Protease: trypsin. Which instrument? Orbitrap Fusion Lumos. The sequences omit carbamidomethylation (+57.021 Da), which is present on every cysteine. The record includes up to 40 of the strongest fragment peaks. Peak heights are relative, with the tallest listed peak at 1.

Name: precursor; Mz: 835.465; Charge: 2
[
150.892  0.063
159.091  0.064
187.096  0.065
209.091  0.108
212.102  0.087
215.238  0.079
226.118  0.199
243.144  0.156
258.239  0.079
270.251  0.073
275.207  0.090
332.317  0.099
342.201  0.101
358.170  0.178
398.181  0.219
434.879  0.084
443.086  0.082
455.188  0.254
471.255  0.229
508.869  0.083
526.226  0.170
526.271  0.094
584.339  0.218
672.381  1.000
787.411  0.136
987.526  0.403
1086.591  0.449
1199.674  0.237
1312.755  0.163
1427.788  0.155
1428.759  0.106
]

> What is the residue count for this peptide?
It contains 14 residues.

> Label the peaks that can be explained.
275.207,y2 +KK
672.381,y5 +PNW
787.411,y6 +D
987.526,y8 +SI
1086.591,y9 +V
1199.674,y10 +I
1312.755,y11 +L
1427.788,y12 +D
243.144,b2 +NK
358.170,b3 +D
471.255,b4 +L
584.339,b5 +I
226.118,b2-NH3
212.102,PN internal
342.201,DLI internal
398.181,PNW internal
159.091,imm. W

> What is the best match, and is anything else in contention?
- NKDLIVSIDPNWKK, probability 99%

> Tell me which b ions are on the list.
b2, b3, b4 and b5.